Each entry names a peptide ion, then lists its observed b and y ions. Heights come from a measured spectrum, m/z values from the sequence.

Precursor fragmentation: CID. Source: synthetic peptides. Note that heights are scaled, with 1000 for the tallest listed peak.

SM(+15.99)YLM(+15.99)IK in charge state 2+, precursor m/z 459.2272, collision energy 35
(147.1128,19) (y1)
(235.0747,210) (b2)
(260.1969,43) (y2)
(342.1935,4) (y5(2+))
(398.1380,97) (b3)
(407.2323,86) (y3)
(415.7112,63) (y6(2+))
(511.2221,30) (b4)
(520.3163,168) (y4)
(658.2575,38) (b5)
(683.3796,1000) (y5)
(771.3416,48) (b6)
(830.4150,3) (y6)

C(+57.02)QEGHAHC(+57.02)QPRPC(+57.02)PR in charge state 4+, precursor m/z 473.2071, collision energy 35
(175.1190,3) (y1)
(265.1312,7) (y4(2+))
(272.1717,66) (y2)
(274.1100,6) (b7(3+))
(289.0965,79) (b2)
(306.6134,48) (b5(2+))
(327.4536,4) (b8(3+))
(342.1319,16) (b6(2+))
(343.1818,3) (y5(2+))
(357.5043,43) (y8(3+))
(370.1398,1) (b9(3+))
(391.7081,76) (y6(2+))
(402.4907,16) (b10(3+))
(403.1906,228) (y9(3+))
(410.6614,52) (b7(2+))
(418.1391,47) (b3)
(426.8696,299) (y10(3+))
(432.2024,10) (y3)
(455.7374,199) (y7(2+))
(472.5559,8) (y11(3+))
(486.8753,5) (b12(3+))
(490.6767,15) (b8(2+))
(491.5630,648) (y12(3+))
(529.2551,167) (y4)
(534.5773,1000) (y13(3+))
(535.7527,488) (y8(2+))
(577.2634,56) (y14(3+))
(603.2324,5) (b10(2+))
(604.2822,344) (y9(2+))
(612.2195,39) (b5)
(639.8008,228) (y10(2+))
(683.2566,13) (b6)
(708.3302,1) (y11(2+))
(782.4090,2) (y6)
(801.3622,1) (y13(2+))
(820.3155,5) (b7)

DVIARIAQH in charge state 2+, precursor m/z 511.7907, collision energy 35
(156.0768,304) (y1)
(215.1026,131) (b2)
(234.6319,1) (y4(2+))
(278.1661,2) (b5(2+))
(284.1353,39) (y2)
(312.6824,14) (y5(2+))
(328.1867,57) (b3)
(334.7081,2) (b6(2+))
(348.2010,59) (y6(2+))
(355.1725,72) (y3)
(370.2267,3) (b7(2+))
(399.2238,19) (b4)
(404.7430,546) (y7(2+))
(434.2560,13) (b8(2+))
(454.2773,374) (y8(2+))
(468.2565,70) (y4)
(555.3250,102) (b5)
(624.3576,117) (y5)
(668.4090,115) (b6)
(695.3947,335) (y6)
(739.4461,294) (b7)
(808.4788,236) (y7)
(867.5047,1000) (b8)
(907.5472,1) (y8)

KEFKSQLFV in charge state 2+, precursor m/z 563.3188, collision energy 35
(258.1448,53) (b2)
(265.1547,275) (y2)
(267.1577,1) (b4(2+))
(310.6738,14) (b5(2+))
(361.2158,6) (y6(2+))
(374.7030,22) (b6(2+))
(378.2387,30) (y3)
(405.2133,241) (b3)
(431.2451,92) (b7(2+))
(499.2713,4) (y8(2+))
(504.7793,1000) (b8(2+))
(506.2973,21) (y4)
(533.3082,199) (b4)
(593.3293,26) (y5)
(620.3402,43) (b5)
(721.4243,72) (y6)
(748.3988,118) (b6)
(861.4828,417) (b7)
(868.4927,290) (y7)
(997.5353,479) (y8)
(1008.5513,30) (b8)

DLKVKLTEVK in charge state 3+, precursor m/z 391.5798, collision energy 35
(123.5942,1) (y2(2+))
(147.1128,234) (y1)
(179.1103,5) (b3(2+))
(188.1155,12) (y3(2+))
(229.1183,229) (b2)
(238.6394,43) (y4(2+))
(246.1812,1000) (y2)
(292.6920,103) (b5(2+))
(295.1814,252) (y5(2+))
(349.2340,320) (b6(2+))
(357.2133,274) (b3)
(359.2289,153) (y6(2+))
(375.2238,188) (y3)
(399.7578,124) (b7(2+))
(408.7631,599) (y7(2+))
(456.2816,474) (b4)
(464.2791,720) (b8(2+))
(472.8106,971) (y8(2+))
(476.2715,732) (y4)
(513.8134,220) (b9(2+))
(529.3526,236) (y9(2+))
(584.3766,193) (b5)
(589.3555,374) (y5)
(697.4607,48) (b6)
(717.4505,60) (y6)
(798.5084,95) (b7)
(816.5189,50) (y7)
(927.5510,7) (b8)

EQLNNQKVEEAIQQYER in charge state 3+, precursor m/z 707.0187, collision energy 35
(258.1085,21) (b2)
(298.1454,7) (y4(2+))
(304.1616,120) (y2)
(362.1747,88) (y5(2+))
(371.1925,18) (b3)
(418.7167,101) (y6(2+))
(428.2196,5) (b7(2+))
(454.2352,60) (y7(2+))
(467.2249,367) (y3)
(477.7538,21) (b8(2+))
(485.2354,36) (b4)
(518.7565,23) (y8(2+))
(542.2751,51) (b9(2+))
(583.2778,60) (y9(2+))
(595.2834,501) (y4)
(599.2784,33) (b5)
(606.7964,65) (b10(2+))
(632.8120,31) (y10(2+))
(642.3149,336) (b11(2+))
(696.8595,39) (y11(2+))
(698.8570,210) (b12(2+))
(723.3420,1000) (y5)
(727.3369,40) (b6)
(760.8888,27) (y12(2+))
(762.8863,149) (b13(2+))
(817.9103,218) (y13(2+))
(826.9156,174) (b14(2+))
(836.4261,314) (y6)
(855.4319,16) (b7)
(907.4632,152) (y7)
(908.4472,179) (b15(2+))
(931.4738,300) (y15(2+))
(954.5003,29) (b8)
(1036.5059,86) (y8)
(1083.5430,19) (b9)
(1165.5483,35) (y9)
(1212.5854,9) (b10)
(1264.6168,7) (y10)
(1283.6227,25) (b11)
(1396.7067,27) (b12)
(1524.7653,2) (b13)

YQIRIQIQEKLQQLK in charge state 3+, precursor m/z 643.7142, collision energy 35
(260.1969,166) (y2)
(281.1608,15) (b4(2+))
(292.1292,146) (b2)
(315.2027,58) (y5(2+))
(379.2502,110) (y6(2+))
(388.2554,95) (y3)
(401.7321,132) (b6(2+))
(405.2133,45) (b3)
(458.2742,102) (b7(2+))
(507.8008,129) (y8(2+))
(516.3140,187) (y4)
(522.3035,199) (b8(2+))
(561.3143,245) (b4)
(564.3428,254) (y9(2+))
(586.8248,537) (b9(2+))
(628.3721,542) (y10(2+))
(629.3981,1000) (y5)
(674.3984,232) (b5)
(707.4142,287) (b11(2+))
(757.4930,384) (y6)
(762.9647,225) (y12(2+))
(771.4435,262) (b12(2+))
(802.4570,480) (b6)
(819.5067,819) (y13(2+))
(835.4728,362) (b13(2+))
(883.5359,335) (y14(2+))
(886.5356,271) (y7)
(892.0149,336) (b14(2+))
(915.5411,394) (b7)
(1014.5942,111) (y8)
(1043.5996,209) (b8)
(1127.6783,39) (y9)
(1172.6422,187) (b9)
(1300.7372,10) (b10)
(1413.8213,6) (b11)
(1541.8799,2) (b12)